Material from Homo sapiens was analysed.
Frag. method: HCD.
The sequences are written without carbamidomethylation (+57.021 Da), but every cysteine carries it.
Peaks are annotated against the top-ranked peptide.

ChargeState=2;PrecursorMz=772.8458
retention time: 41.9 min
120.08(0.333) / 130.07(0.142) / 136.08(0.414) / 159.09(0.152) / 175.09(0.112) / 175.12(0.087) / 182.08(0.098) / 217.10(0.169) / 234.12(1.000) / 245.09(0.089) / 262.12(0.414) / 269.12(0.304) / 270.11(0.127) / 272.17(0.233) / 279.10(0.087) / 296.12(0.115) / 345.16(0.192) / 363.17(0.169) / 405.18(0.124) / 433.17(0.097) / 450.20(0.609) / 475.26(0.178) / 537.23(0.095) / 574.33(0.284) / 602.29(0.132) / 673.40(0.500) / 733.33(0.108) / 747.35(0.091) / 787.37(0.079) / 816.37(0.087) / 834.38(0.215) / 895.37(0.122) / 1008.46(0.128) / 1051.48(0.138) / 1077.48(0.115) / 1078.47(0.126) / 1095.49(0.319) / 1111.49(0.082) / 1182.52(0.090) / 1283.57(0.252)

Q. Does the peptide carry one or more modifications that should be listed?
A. The answer is no.

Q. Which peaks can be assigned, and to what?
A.
- 182.08: y1 +Y
- 296.12: y2 +N
- 450.20: y4 +PG
- 537.23: y5 +S
- 787.37: y7 +HL
- 1051.48: y9 +TY
- 1182.52: y10 +M
- 1283.57: y11 +T
- 262.12: b2 +NF
- 363.17: b3 +T
- 895.37: b7
- 1008.46: b8 +L
- 1095.49: b9 +S
- 279.10: y2-NH3
- 433.17: y4-NH3
- 245.09: b2-NH3
- 345.16: b3-H2O
- 1077.48: b9-H2O
- 1078.47: b9-NH3
- 234.12: a2
- 269.12: int PGN
- 120.08: immonium F
- 136.08: immonium Y

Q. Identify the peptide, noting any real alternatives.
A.
- NFTMTYHLSPGNY, 0.99

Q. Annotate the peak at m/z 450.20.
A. The peak at m/z 450.20 is assigned to y4, which represents the last 4 residues (PGNY), charge 1+.

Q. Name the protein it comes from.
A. Calpain-13 (CAPN13, Q6MZZ7), residues 444 to 456.